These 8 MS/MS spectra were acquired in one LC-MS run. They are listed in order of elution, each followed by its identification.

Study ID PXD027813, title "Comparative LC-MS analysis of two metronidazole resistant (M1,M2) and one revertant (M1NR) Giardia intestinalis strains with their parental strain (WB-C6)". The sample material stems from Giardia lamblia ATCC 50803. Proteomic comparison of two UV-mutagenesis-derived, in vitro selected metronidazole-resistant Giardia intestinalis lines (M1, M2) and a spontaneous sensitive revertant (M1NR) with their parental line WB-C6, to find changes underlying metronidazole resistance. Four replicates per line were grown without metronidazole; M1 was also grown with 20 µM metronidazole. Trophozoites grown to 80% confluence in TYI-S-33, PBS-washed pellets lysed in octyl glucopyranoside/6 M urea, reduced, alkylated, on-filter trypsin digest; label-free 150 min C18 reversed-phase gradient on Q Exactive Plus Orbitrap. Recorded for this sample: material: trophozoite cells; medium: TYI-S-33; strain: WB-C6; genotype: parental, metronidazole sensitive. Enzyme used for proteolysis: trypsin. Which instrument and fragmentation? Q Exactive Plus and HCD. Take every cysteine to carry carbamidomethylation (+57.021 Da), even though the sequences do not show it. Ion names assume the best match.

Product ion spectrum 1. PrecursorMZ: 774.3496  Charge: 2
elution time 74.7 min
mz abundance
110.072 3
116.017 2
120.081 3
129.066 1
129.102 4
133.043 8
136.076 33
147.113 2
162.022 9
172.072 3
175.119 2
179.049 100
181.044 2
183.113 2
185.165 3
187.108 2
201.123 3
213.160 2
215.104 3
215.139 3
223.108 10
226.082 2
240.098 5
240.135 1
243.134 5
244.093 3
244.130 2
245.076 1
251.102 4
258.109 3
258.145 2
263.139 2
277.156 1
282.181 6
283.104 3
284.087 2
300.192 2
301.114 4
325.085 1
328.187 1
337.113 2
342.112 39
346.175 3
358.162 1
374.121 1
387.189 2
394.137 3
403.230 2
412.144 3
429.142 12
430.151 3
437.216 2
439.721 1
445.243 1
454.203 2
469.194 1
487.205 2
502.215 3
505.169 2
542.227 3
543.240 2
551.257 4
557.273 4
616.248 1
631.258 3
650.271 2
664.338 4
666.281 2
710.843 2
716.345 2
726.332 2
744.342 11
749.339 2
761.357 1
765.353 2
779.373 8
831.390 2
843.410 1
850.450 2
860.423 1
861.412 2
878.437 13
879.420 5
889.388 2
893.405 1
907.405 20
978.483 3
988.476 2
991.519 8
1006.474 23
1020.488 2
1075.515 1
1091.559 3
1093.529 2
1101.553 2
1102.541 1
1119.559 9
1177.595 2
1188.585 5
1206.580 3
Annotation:
mz,ion
179.05,y1+
342.11,y2+
429.14,y3+
542.23,y4+
258.15,b2+
387.19,b3+
502.22,b4+
631.26,b5+
744.34,b6+
907.41,b7+
454.20,b7++
1006.47,b8+
1119.56,b9+
1206.58,b10+
240.14,b2-H2O+
726.33,b6-H2O+
889.39,b7-H2O+
1101.55,b9-H2O+
1102.54,b9-NH3+
1188.59,b10-H2O+
716.35,a6+
978.48,a8+
1091.56,a9+
765.35,prec-H2O++
183.11,int IS-H2O
185.17,int VI-CO
201.12,int IS
213.16,int VI
215.14,int EL-CO
223.11,int SY-CO
243.13,int EL
245.08,int ED
251.10,int SY
263.14,int YV
277.16,int LY
282.18,int VIS-H2O
300.19,int VIS
358.16,int DEL
374.12,int EED
487.21,int EDEL
133.04,imm C(cam)
136.08,imm Y
Interpretation: KEEDELYVISYC [99%]
Chemical formula: C68H102N14O25S; Taxon: Giardia intestinalis; Measured neutral mass: 1546.685 Da

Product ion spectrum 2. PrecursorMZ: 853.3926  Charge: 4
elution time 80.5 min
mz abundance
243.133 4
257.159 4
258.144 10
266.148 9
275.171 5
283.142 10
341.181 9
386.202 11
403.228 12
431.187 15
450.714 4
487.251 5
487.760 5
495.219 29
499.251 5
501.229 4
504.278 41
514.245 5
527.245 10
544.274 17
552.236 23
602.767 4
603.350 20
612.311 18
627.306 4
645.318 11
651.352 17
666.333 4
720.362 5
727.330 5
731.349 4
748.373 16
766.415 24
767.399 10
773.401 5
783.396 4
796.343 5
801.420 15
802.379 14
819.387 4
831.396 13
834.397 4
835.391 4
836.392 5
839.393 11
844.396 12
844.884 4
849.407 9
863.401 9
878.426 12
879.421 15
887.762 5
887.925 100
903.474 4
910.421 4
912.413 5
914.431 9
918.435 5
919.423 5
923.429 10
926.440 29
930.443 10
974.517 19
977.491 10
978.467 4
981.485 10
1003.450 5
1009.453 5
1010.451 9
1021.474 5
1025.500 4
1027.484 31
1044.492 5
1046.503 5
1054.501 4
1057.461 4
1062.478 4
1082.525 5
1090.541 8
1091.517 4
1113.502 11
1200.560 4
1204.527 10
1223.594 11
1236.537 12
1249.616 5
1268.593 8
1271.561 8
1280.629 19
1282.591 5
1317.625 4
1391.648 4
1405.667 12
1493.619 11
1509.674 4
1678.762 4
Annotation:
mz,ion
275.17,y2+
403.23,y3+
504.28,y4+
603.35,y5+
766.42,y6+
926.44,y7+
1027.48,y8+
514.25,y8++
1223.59,y10+
612.31,y10++
1280.63,y11+
1509.67,y14+
839.39,y16++
887.93,y17++
923.43,y18++
1003.45,y19++
431.19,b5+
544.27,b6+
645.32,b7+
801.42,b9+
930.44,b10+
1044.49,b11+
1204.53,b12+
1317.63,b13+
257.16,y2-H2O+
258.14,y2-NH3+
386.20,y3-NH3+
487.25,y4-NH3+
1010.45,y8-NH3+
879.42,y17-NH3++
914.43,y18-H2O++
527.25,b6-NH3+
627.31,b7-H2O+
783.40,b9-H2O+
266.15,int APP
283.14,int PAGG
495.22,int PPAGGN[Deamidated]
Interpretation: ASSNAITGVENCISCAPPAGGN[Deamidated]GPVTCYVTQQK as its M+1 isotope [90%]
Chemical formula: C140H225N41O52S3; Measured neutral mass: 3409.541 Da (M+1 peak)

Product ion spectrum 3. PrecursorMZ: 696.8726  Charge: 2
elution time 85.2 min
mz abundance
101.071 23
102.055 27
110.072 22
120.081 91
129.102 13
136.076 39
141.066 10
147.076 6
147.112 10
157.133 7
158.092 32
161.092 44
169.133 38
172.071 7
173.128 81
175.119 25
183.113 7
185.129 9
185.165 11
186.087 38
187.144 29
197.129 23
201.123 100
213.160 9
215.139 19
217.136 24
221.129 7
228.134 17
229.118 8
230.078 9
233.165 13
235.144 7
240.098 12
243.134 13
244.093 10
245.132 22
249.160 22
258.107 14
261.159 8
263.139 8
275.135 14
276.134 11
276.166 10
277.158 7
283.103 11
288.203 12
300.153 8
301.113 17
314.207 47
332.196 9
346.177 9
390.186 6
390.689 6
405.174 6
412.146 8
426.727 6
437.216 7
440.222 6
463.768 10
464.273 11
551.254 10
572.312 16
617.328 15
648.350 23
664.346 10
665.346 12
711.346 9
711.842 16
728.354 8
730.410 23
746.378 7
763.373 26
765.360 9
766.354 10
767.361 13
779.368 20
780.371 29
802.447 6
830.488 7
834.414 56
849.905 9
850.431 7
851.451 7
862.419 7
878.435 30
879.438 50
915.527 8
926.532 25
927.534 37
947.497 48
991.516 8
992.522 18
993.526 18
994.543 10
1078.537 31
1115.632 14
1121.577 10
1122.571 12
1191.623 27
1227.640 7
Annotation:
mz,ion
175.12,y1+
276.17,y2+
648.35,y5+
763.37,y6+
834.41,y7+
947.50,y8+
1078.54,y9+
1191.62,y10+
201.12,b2+
314.21,b3+
158.09,y1-NH3+
183.11,b2-H2O+
173.13,a2+
300.15,int LAD
346.18,int MIT
101.07,imm Q
Interpretation: TVLMLADQMITR as its M+1 isotope [99%]
Chemical formula: C59H106N16O18S2; Taxon: Giardia intestinalis; Measured neutral mass: 1391.731 Da (M+1 peak)

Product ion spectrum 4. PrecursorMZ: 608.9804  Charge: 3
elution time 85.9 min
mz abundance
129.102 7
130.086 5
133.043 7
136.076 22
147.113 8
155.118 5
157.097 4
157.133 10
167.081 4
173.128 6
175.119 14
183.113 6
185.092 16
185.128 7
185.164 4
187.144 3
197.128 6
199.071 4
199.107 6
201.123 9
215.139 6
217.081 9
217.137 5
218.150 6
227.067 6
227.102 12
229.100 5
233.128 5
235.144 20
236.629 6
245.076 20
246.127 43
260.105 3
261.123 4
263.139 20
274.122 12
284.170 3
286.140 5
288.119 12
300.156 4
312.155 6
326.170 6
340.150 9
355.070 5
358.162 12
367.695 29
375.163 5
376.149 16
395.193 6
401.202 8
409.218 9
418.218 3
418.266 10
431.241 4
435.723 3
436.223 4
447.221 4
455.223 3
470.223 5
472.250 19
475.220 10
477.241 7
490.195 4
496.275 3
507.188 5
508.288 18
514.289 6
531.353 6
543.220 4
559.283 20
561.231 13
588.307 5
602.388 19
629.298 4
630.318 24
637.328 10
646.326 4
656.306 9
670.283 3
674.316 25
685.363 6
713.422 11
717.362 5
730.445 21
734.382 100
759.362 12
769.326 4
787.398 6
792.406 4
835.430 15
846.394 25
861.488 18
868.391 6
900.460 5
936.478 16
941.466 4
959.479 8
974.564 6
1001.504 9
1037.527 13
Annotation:
mz,ion
175.12,y1+
409.22,y3+
508.29,y4+
637.33,y5+
734.38,y6+
367.70,y6++
835.43,y7+
418.22,y7++
936.48,y8+
1037.53,y9+
274.12,b2+
490.20,b4+
561.23,b5+
674.32,b6+
787.40,b7+
717.36,y6-NH3+
543.22,b5-H2O+
656.31,b6-H2O+
133.04,a1+
246.13,a2+
646.33,a6+
288.12,int TDA
300.16,int DAL
326.17,int PEV
401.20,int LTDA
136.08,imm Y
Interpretation: CLTDALLTTTPEVYAR as its M+1 isotope [99%]
Chemical formula: C79H130N20O27S; Taxon: Giardia intestinalis; Measured neutral mass: 1823.919 Da (M+1 peak)

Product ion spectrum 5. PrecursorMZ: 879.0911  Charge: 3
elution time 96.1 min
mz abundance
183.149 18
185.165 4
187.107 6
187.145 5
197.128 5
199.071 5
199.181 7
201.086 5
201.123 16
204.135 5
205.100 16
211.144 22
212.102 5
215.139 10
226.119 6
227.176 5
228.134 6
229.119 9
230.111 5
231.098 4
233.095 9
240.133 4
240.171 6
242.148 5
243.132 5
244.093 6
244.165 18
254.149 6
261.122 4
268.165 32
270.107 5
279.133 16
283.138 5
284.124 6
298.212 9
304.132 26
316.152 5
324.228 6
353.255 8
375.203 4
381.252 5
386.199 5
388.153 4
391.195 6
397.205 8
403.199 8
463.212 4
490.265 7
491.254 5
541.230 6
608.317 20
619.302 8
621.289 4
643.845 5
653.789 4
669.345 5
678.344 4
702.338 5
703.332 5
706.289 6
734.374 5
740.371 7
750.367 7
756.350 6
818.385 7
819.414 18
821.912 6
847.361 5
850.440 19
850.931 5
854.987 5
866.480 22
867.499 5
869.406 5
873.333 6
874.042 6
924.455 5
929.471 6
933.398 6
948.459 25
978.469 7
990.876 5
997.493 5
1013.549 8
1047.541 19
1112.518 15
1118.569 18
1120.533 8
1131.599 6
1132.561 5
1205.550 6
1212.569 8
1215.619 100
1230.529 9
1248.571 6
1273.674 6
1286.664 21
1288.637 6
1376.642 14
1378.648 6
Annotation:
mz,ion
391.20,y3+
490.27,y4+
619.30,y5+
819.41,y7+
948.46,y8+
1047.54,y9+
1118.57,y10+
1215.62,y11+
608.32,y11++
1286.66,y12+
643.85,y12++
850.93,y16++
233.10,b2+
304.13,b3+
403.20,b4+
818.39,b9+
933.40,b10+
1230.53,b13-H2O+
205.10,a2+
375.20,a4+
240.13,int APA
244.09,int DAG
268.17,int VAP
316.15,int VTD
397.21,int PAVE
Interpretation: TMAVTDAGADVESVAPAVESLEVTDR as its M+2 isotope [99%]
Chemical formula: C109H181N29O44S; Taxon: Giardia intestinalis; Measured neutral mass: 2634.251 Da (M+2 peak)

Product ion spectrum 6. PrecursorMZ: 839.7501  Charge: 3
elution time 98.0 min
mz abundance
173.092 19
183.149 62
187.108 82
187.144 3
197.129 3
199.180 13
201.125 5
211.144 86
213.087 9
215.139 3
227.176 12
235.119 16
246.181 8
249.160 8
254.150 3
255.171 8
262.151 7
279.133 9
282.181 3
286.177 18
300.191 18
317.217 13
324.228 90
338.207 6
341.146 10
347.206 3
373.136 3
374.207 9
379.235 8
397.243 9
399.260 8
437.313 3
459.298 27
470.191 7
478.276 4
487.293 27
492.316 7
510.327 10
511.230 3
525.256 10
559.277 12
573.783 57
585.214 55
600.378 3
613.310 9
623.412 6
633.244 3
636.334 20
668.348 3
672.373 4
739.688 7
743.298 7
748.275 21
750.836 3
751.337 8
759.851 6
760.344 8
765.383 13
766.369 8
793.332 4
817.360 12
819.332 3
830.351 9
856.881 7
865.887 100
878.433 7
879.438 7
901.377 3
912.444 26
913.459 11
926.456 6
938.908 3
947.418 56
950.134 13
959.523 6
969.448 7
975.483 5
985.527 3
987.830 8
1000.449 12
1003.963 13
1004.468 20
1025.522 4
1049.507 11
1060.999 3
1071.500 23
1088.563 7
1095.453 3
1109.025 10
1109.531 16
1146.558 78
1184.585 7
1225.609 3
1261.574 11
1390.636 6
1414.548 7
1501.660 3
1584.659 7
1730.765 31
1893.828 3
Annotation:
mz,ion
246.18,y2+
317.22,y3+
636.33,y6+
765.38,y7+
912.44,y8+
1049.51,y9+
525.26,y9++
1146.56,y10+
573.78,y10++
1261.57,y11+
1390.64,y12+
759.85,y13++
817.36,y14++
1730.77,y15+
865.89,y15++
1893.83,y16+
947.42,y16++
1003.96,y17++
1109.03,y19++
739.69,y19+++
187.11,b2+
300.19,b3+
397.24,b4+
510.33,b5+
623.41,b6+
1501.66,y13-NH3+
750.84,y13-H2O++
751.34,y13-NH3++
856.88,y15-H2O++
938.91,y16-NH3++
282.18,b3-H2O+
379.24,b4-H2O+
492.32,b5-H2O+
183.15,int LP-CO
199.18,int LL-CO
211.14,int LP
213.09,int PD
227.18,int LL
235.12,int PH
324.23,int LPL
341.15,int PDQ
373.14,int DQE
374.21,int LYP
437.31,int LPLL
470.19,int PDQE
487.29,int PLLY
511.23,int PHFE
585.21,int PDQED
1004.47,y17++ M+1
1109.53,y19++ M+1
Interpretation: SVLPLLYPDQEDPHFEGFDAVK as its M+1 isotope [99%]
Chemical formula: C117H170N26O36; Measured neutral mass: 2516.228 Da (M+1 peak)

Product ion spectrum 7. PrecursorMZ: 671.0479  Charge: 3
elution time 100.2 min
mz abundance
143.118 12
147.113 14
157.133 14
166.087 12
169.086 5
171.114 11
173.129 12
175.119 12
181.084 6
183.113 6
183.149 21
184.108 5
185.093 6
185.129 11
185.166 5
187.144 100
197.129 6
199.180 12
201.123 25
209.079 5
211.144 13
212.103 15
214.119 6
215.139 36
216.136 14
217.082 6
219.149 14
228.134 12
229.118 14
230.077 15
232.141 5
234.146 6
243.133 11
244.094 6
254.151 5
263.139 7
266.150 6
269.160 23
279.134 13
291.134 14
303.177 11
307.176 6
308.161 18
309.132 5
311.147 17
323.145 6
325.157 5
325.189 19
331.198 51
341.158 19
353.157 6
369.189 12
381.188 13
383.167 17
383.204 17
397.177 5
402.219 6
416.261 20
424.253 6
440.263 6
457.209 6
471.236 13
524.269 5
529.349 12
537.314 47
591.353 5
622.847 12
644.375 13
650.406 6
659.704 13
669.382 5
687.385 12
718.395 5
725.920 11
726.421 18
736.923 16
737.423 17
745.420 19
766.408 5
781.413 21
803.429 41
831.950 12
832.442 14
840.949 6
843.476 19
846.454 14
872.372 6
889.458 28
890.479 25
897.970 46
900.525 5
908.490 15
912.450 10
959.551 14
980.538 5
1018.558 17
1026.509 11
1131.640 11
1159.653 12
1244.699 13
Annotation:
mz,ion
147.11,y1+
234.15,y2+
331.20,y3+
591.35,y5+
803.43,y7+
402.22,y7++
1018.56,y9+
1131.64,y10+
687.39,y12++
736.92,y13++
843.48,y15++
212.10,b2+
325.19,b3+
766.41,b7+
216.14,y2-H2O+
307.18,b3-H2O+
308.16,b3-NH3+
644.38,b12-NH3++
831.95,b15-NH3++
184.11,a2+
424.25,int PINV
737.42,y13++ M+1
Interpretation: NPINVVELLSKPDFLPSK as its M+1 isotope [99%]
Chemical formula: C93H152N22O27; Taxon: Giardia intestinalis; Measured neutral mass: 2010.122 Da (M+1 peak)

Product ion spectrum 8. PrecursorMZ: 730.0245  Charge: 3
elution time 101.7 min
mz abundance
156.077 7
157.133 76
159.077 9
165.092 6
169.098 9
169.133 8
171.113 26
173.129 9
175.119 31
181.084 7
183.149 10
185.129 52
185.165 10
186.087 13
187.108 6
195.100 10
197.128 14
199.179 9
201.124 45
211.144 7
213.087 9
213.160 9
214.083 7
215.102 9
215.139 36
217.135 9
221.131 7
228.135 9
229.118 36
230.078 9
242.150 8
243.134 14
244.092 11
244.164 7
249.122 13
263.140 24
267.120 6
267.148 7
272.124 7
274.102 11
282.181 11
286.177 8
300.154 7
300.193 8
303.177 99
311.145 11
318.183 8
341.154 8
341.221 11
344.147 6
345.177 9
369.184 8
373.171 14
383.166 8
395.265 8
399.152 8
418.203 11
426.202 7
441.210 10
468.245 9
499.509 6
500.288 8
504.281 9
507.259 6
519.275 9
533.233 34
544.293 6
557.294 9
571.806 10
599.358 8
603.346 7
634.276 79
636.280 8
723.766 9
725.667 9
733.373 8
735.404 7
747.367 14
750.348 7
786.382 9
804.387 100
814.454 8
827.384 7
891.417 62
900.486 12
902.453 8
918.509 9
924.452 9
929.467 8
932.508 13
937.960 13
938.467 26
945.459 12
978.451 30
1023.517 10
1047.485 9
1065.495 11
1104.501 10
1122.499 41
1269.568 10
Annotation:
mz,ion
175.12,y1+
303.18,y2+
418.20,y3+
533.23,y4+
267.12,y4++
634.28,y5+
747.37,y6+
804.39,y7+
891.42,y8+
978.45,y9+
1065.50,y10+
1122.50,y11+
1269.57,y12+
185.13,b2+
286.18,b3+
557.29,b6+
918.51,b9+
786.38,y7-H2O+
1047.49,y10-H2O+
1104.50,y11-H2O+
750.35,y14-H2O++
900.49,b9-H2O+
157.13,a2+
159.08,int TG
171.11,int GL
185.17,int VI-CO
187.11,int DV-CO
197.13,int LT-H2O
213.16,int VI
215.10,int DV
215.14,int LT
221.13,int TF-CO
244.09,int DQ
249.12,int TF
272.12,int GDV
274.10,int TGD
345.18,int SSGL
373.17,int TGDV
Interpretation: ALTGDVITFFGSSSGLTDDQR as its M+1 isotope [99%]
Chemical formula: C94H147N25O35; Taxon: Giardia intestinalis; Measured neutral mass: 2187.052 Da (M+1 peak)